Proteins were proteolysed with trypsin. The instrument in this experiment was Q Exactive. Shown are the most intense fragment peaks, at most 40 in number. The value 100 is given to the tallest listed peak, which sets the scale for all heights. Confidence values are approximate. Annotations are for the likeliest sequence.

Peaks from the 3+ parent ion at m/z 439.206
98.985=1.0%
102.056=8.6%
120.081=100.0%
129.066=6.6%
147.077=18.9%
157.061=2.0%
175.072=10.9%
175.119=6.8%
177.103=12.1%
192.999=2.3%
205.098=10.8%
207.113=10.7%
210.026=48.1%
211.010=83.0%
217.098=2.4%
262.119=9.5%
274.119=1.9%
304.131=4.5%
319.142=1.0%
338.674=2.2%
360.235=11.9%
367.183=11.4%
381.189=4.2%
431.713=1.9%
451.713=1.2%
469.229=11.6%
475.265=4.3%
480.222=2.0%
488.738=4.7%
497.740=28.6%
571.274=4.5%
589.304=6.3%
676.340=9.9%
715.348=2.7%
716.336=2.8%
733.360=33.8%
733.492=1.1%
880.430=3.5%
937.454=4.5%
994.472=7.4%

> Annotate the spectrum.
120.081 immonium F; 147.077 a2; 157.061 b2-H2O; 175.072 b2; 175.119 y1; 177.103 int FG-CO; 205.098 int FG; 262.119 int FGG; 304.131 b3-H2O; 319.142 int GGFG; 338.674 y6++; 360.235 y3; 367.183 y7++; 431.713 y8-H2O++; 469.229 y9++; 475.265 y4; 488.738 y10-H2O++; 497.740 y10++; 571.274 y11++; 589.304 y5; 676.340 y6; 715.348 y7-H2O; 716.336 y7-NH3; 733.360 y7; 880.430 y8; 937.454 y9; 994.472 y10

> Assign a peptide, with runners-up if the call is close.
SSFGGFGSNDGKR
Reliability: 0.99

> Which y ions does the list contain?
y1, y3, y4, y5, y6, y7, y8, y9, y10 and y11.